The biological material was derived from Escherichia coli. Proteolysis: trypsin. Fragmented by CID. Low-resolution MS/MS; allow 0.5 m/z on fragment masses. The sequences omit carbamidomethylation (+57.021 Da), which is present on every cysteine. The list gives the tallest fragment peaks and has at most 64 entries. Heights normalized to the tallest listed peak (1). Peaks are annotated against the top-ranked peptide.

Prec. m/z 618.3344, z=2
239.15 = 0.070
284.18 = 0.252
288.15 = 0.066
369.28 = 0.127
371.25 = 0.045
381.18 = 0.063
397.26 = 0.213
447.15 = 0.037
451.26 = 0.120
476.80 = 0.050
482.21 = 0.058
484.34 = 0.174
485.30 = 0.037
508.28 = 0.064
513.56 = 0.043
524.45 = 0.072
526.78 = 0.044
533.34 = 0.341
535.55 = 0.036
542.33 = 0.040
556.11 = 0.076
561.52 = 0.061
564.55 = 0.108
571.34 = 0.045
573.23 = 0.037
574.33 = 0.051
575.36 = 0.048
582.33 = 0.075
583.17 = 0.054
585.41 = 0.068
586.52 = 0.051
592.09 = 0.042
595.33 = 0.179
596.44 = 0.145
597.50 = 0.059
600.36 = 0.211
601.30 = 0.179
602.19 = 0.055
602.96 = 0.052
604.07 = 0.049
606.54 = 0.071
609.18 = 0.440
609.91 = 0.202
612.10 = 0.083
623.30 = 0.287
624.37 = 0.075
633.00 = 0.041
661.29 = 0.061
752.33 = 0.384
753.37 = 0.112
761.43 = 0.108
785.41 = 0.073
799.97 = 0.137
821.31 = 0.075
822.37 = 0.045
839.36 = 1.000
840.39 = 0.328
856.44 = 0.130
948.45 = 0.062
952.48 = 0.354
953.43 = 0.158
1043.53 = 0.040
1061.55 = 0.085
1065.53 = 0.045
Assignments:
- y2 +LR, 288.15
- y3 +Y, 451.26
- y4 +G, 508.28
- y5 +N[Deamidated], 623.30
- y6 +E, 752.33
- y7 +S, 839.36
- y8 +L, 952.48
- y8^2+, 476.80
- y9 +L, 1065.53
- y9^2+, 533.34
- b3 +GLL, 284.18
- b4 +L, 397.26
- b5 +S, 484.34
- b8 +EN[Deamidated]G, 785.41
- b9 +Y, 948.45
- b10 +L, 1061.55
- y7-H2O, 821.31
- b6-H2O, 595.33
- b10-H2O, 1043.53
- a4, 369.28
- p-H2O^2+, 609.18
- b5 13C, 485.30
- y5 13C, 624.37
- y6 13C, 753.37
- y7 13C, 840.39
- y8 13C, 953.43
Putative peptide: GLLLSEN[Deamidated]GYLR - confident, 99%
Modified residues: deamidation on N7; Monoisotopic mass: 1234.6558 Da; Share of listed intensity explained: 64%; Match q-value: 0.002; Source protein: NADH-quinone oxidoreductase subunit L (nuoL, P33607); Residues: 582-592; Species: Escherichia coli; Stretches of unproven order: G1-L2